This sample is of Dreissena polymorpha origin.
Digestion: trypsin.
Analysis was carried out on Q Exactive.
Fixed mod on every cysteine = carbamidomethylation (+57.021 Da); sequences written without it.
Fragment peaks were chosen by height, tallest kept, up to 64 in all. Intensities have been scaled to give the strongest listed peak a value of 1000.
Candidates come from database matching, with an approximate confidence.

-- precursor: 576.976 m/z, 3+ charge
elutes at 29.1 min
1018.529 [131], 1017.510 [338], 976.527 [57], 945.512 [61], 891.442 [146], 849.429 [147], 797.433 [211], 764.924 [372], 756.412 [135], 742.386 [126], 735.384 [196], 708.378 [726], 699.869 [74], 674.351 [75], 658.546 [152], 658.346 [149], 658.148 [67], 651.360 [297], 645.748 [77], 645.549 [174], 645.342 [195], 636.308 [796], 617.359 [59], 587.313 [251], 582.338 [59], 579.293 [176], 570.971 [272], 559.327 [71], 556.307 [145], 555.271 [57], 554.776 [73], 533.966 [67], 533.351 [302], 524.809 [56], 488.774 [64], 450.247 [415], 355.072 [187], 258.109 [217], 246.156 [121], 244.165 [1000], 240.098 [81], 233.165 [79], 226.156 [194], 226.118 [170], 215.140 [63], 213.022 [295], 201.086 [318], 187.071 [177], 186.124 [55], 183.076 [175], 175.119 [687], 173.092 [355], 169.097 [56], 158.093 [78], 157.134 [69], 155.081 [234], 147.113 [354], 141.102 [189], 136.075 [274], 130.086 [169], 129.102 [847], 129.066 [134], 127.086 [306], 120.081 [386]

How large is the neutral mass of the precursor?
1727.906 Da; that is (m/z − 1.00728) times 3.

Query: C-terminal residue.
Arginine, R.

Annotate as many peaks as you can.
120.081 immonium F
141.102 int(PA-CO)
158.093 y1-NH3
169.097 int(PA)
173.092 a2
175.119 y1
183.076 b2-H2O
187.071 int(GE)
201.086 b2
246.156 y2
450.247 y4
488.774 b9-H2O²⁺
533.966 y15³⁺
556.307 b5
570.971 precursor-H2O³⁺
579.293 y5
587.313 y11²⁺
636.308 y6
651.360 y12²⁺
699.869 y13-NH3²⁺
708.378 y13²⁺
735.384 y7
742.386 b14²⁺
756.412 y14-NH3²⁺
764.924 y14²⁺
849.429 y8
976.527 b9-H2O
1017.510 y10

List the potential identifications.
EALNKRPANVGEGFAR - 99%